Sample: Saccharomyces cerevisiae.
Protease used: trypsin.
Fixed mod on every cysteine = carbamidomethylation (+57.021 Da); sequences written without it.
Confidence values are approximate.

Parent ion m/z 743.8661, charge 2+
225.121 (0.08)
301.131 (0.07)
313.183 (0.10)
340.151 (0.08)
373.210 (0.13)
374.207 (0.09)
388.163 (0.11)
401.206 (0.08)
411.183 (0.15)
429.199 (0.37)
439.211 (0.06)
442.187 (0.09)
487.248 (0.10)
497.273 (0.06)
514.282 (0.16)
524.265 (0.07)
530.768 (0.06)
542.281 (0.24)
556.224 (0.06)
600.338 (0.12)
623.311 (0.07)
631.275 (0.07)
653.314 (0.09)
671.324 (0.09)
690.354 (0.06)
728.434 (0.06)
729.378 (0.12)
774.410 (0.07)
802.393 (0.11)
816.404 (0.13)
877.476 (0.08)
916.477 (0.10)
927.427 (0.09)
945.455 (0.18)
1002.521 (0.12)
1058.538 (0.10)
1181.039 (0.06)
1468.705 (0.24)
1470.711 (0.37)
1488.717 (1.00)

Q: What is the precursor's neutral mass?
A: 1485.718 Da; that is (m/z − 1.00728) times 2.

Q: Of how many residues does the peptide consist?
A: A total of 13 residues.

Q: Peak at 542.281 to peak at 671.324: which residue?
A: The gap comes to 129.043. The residue that fits is glutamate (E), residue mass 129.043.

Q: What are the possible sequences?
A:
* ELDALESELNPEK - 99%

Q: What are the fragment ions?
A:
b2-H2O+ 225.121
b3-H2O+ 340.151
y3+ 373.210
a4+ 401.206
b4-H2O+ 411.183
b4+ 429.199
y4+ 487.248
b5-H2O+ 524.265
b5+ 542.281
y5+ 600.338
b6-H2O+ 653.314
b6+ 671.324
y6+ 729.378
y7+ 816.404
y8+ 945.455
y9+ 1058.538

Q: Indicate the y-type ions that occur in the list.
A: y3, y4, y5, y6, y7, y8 and y9.